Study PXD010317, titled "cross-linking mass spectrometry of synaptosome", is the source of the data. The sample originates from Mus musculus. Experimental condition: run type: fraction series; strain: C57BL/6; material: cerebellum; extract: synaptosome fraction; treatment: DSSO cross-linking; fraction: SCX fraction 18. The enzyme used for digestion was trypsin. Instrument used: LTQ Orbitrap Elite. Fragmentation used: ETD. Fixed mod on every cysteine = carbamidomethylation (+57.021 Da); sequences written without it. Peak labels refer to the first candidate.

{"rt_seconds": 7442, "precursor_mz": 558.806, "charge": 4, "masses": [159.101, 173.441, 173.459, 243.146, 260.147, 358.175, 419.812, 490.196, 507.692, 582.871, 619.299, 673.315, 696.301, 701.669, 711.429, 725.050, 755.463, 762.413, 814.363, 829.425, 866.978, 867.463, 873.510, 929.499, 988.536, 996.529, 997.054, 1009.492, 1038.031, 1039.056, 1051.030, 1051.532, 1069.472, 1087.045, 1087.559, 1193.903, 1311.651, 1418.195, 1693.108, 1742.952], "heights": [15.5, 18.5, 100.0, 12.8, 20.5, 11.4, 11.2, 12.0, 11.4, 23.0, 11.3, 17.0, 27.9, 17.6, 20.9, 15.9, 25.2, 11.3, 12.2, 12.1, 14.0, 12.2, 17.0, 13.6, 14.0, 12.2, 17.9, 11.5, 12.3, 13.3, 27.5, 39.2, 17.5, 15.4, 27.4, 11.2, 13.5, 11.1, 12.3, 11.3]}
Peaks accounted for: 159.101 = z1 +R, 260.147 = z2 +T, 711.429 = z6, 582.871 = z10²⁺, 243.146 = c2 +QP, 358.175 = c3 +D, 1069.472 = c9
Likeliest peptide: QPDMNHLSELALRLPLQTR [0.90]
Modifications: none; Molecular formula: C96H162N30O29S; Intensity explained: 17%; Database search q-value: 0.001; Protein match: VPS35 endosomal protein-sorting factor-like (Vps35l, Q8BWQ6); Species: Mus musculus; Order taken from the database: Q1-P2, M4-E9, L10-R13, L14-Q17